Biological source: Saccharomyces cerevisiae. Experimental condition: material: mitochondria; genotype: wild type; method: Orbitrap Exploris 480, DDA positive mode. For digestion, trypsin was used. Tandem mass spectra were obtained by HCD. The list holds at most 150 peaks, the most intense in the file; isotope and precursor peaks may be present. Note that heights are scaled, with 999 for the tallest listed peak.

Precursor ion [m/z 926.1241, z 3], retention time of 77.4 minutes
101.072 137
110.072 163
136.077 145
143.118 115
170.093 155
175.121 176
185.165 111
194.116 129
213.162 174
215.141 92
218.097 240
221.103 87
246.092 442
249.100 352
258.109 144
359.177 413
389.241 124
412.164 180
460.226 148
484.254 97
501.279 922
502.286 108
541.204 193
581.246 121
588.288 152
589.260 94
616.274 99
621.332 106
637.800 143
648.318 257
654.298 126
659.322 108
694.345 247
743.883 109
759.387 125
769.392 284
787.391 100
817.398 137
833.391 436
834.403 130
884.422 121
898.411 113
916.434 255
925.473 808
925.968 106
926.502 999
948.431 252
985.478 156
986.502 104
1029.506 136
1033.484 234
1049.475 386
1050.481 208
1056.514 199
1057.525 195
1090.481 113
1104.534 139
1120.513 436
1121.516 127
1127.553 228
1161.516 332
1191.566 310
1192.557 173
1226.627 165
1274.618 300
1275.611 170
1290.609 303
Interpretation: NMITGAAQMDGAIIVVAATDGQM[+15.9949]PQTR
Estimated probability: 0.99
Formula: C114H194N34O40S3 | Monoisotopic mass: 2775.3354 Da | Mass error: +5.4 ppm | Intensity explained: 56% | Bond coverage: 18 of 26 | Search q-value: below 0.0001 | Protein's organism: Saccharomyces cerevisiae | Precursor neutral mass: 2775.350 Da
Fragment matches:
mz,ion
101.072,Q immonium
175.121,y1
185.165,internal-IV-CO
213.162,internal-IV
215.141,internal-IT
218.097,a2
246.092,b2
359.177,b3
460.226,b4
484.254,y4-NH3
501.279,y4
502.286,y4 iso1
588.288,b6
648.318,y5
659.322,b7
759.387,a8
787.391,b8
833.391,y7
948.431,y8
985.478,y9-CH4SO
986.502,y19-H2O++
1049.475,y9
1050.481,y9 iso1
1056.514,y10-CH4SO
1057.525,y10-CH4SO iso1
1090.481,b11
1120.513,y10
1121.516,y10 iso1
1127.553,y11-CH4SO
1161.516,b12
1191.566,y11
1226.627,y12-CH4SO
1274.618,b13
1275.611,b13 iso1
1290.609,y12